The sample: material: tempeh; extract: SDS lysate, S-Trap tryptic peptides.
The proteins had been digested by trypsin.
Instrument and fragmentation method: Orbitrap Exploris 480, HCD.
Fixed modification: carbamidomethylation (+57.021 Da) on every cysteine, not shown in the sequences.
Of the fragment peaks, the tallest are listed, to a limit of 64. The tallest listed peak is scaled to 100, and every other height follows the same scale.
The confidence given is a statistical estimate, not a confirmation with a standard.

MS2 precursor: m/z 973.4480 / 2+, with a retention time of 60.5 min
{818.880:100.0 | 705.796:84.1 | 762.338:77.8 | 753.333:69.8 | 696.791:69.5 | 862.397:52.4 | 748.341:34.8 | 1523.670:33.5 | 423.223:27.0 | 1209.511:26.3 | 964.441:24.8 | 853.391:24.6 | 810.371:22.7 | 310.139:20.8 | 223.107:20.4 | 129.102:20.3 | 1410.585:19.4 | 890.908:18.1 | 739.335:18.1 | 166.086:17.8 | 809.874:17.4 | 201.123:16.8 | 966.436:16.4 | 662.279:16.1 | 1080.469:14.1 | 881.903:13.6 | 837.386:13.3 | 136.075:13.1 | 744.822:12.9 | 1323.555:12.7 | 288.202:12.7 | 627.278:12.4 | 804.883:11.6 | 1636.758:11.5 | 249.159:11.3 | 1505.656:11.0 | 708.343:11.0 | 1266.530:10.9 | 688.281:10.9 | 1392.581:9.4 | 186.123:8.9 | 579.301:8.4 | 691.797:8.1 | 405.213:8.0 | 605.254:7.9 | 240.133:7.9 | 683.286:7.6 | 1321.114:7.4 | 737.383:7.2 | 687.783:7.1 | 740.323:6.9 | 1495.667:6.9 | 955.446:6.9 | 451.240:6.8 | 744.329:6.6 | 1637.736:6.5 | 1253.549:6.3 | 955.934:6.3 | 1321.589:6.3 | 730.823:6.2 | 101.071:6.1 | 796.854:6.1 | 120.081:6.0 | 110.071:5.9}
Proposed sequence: GKHQQEEENEGGSILSGF
Probability: 99%
Alternative assignments: none in contention
PTMs: none | Theoretical neutral mass: 1944.8813 Da | Error: +0.1 ppm | Explained intensity: 78% | Cleavages seen: 14 of 17 | Neutral mass: 1944.881 Da | Cleavage: one end was not made by the enzyme | Order not fixed by the main ion series: G1-K2, H3-Q4, E8-N9
Annotated peaks: b15(2+) (818.880), b13(2+) (705.796), b14(2+) (762.338), b14-H2O(2+) (753.333), b13-H2O(2+) (696.791), b16(2+) (862.397), b14 (1523.670), y4 (423.223), b10 (1209.511), precursor-H2O(2+) (964.441), b16-H2O(2+) (853.391), b15-NH3(2+) (810.371), y3 (310.139), y2 (223.107), b13 (1410.585), b17(2+) (890.908), y1 (166.086), b15-H2O(2+) (809.874), int SI (201.123), b12(2+) (662.279), b9 (1080.469), b17-H2O(2+) (881.903), b7 (837.386), b12 (1323.555), b15 (1636.758), b14-H2O (1505.656), b6 (708.343), b11 (1266.530), b13-H2O (1392.581), b2 (186.123), b5 (579.301), y4-H2O (405.213), b10(2+) (605.254), y8 (737.383), a14 (1495.667), b4 (451.240), immonium Q (101.071), immonium F (120.081), immonium H (110.071)